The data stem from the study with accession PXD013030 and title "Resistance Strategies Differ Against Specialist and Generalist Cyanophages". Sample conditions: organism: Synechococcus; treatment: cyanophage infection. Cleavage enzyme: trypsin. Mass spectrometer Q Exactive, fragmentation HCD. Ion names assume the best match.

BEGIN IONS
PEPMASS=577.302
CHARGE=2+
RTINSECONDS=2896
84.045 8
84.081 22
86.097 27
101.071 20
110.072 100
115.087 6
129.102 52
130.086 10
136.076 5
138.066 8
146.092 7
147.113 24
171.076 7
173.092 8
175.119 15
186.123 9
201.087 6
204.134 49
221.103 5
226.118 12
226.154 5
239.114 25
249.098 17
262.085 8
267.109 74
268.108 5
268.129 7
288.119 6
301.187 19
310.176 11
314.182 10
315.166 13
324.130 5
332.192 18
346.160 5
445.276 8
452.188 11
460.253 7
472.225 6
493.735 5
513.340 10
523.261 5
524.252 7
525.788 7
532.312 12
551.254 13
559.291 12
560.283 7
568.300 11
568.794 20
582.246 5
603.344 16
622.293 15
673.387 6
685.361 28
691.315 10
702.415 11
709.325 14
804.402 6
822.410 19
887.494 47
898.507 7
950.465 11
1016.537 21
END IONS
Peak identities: 84.045 Imm-E-H2O, 84.081 Imm-K-NH3, 86.097 Imm-L/I, 101.071 Imm-Q, 110.072 Imm-H, 129.102 y1-H2O, 130.086 y1-NH3, 147.113 y1, 186.123 y2-H2O, 204.134 y2, 239.114 a2, 249.098 b2-H2O, 267.109 b2, 314.182 y3-H2O, 315.166 y3-NH3, 324.130 b3, 332.192 y3, 346.160 b7-H2O++, 445.276 y4, 452.188 b4, 523.261 a5, 532.312 y5, 551.254 b5, 568.300 prec-H2O++, 568.794 prec-NH3++, 603.344 y6, 622.293 b6, 691.315 b7-H2O, 702.415 y7, 709.325 b7, 804.402 b8-H2O, 822.410 b8, 887.494 y9, 950.465 b9, 1016.537 y10
Sequences that fit:
* HEGQVASLQGK (very strong)
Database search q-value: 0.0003 | Observed mass: 1152.589 Da | Order not fixed by the main ion series: none